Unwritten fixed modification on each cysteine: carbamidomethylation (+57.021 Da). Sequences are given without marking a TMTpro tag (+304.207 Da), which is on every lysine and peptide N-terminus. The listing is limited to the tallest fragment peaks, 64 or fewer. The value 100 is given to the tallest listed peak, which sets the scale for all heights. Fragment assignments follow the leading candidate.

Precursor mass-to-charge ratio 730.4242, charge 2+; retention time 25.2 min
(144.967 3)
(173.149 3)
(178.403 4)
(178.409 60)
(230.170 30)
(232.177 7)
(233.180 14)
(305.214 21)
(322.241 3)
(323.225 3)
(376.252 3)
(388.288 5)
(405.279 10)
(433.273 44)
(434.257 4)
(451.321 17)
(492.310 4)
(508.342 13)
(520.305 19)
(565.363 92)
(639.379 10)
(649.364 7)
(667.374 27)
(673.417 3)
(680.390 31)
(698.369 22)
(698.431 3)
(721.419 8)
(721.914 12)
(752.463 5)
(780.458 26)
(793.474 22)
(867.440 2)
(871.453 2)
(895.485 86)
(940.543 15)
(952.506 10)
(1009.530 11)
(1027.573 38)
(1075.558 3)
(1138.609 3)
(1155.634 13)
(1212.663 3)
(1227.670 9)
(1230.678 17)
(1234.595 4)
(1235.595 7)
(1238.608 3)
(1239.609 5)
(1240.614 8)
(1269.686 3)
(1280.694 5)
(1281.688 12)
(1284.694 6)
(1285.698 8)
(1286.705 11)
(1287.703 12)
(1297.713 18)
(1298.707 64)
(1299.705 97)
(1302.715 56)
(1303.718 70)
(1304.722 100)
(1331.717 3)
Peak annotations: y1 451.321 | y2 508.342 | y3 565.363 | y4 680.390 | y5 793.474 | y6 940.543 | y7 1027.573 | b1 433.273 | b2 520.305 | b3 667.374 | b4 780.458 | b5 895.485 | b6 952.506 | b7 1009.530 | b3-H2O 649.364 | a1 405.279 | a2 492.310 | a3 639.379 | a4 752.463 | prec-H2O(2+) 721.419 | prec-NH3(2+) 721.914 | whole tag 305.214
Shortlist:
  QSFLDGGK	99%
PTMs: only the fixed ones | Formula: C53[13C]14H108N12[15N]4O19 | Monoisotopic mass: 1458.8328 Da | Explained intensity: 42% | Bond coverage: 7 of 7 | From protein: Torsin-1A-interacting protein 2 (TOR1AIP2, Q8NFQ8) | Location: 92-99 | Observed mass: 1458.834 Da

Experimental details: This one is from Homo sapiens. Enzymatic digestion was performed using trypsin. Fragmentation: HCD; instrument: Orbitrap Fusion Lumos.